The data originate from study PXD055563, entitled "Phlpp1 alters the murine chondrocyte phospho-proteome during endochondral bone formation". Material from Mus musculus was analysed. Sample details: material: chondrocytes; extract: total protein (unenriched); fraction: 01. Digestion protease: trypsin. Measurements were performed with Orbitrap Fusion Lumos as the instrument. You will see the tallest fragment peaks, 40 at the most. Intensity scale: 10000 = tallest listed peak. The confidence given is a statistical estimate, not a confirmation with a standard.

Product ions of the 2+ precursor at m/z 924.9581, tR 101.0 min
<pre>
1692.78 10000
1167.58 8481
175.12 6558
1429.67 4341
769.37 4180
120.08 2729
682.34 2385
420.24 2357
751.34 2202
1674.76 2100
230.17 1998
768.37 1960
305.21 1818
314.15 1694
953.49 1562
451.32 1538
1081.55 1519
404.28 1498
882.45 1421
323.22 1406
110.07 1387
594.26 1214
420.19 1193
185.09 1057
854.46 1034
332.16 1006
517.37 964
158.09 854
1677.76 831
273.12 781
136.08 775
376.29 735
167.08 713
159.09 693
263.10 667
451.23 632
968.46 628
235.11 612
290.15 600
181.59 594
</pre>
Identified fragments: y1 (175.12); y2 (290.15); y6 (768.37); y10 (1167.58); y12 (1429.67); b1 (420.24); b3 (682.34); b4 (769.37); b5 (882.45); b6 (953.49); b7 (1081.55); y1-NH3 (158.09); y2-NH3 (273.12); y3-NH3 (420.19); a5 (854.46); int PS-H2O (167.08); int PS (185.09); int SF (235.11); int FD (263.10); int PSF-H2O (314.15); int PSF (332.16); int PSFFD (594.26); imm F (120.08); cleaved tag (305.21)
Likeliest peptide: (tmtpro)-DFDSLAQPSFFDR (prob. 0.99)
Modified residues: a TMTpro tag on the N-terminus; Theoretical neutral mass: 1847.9015 Da; Mass error: +0.1 ppm; Intensity explained: 64%; Protein match: Collagen alpha-2(VI) chain (Col6a2, Q02788); Protein positions: 1016-1028; Residues the ladder does not order: F2-D3, P8-F11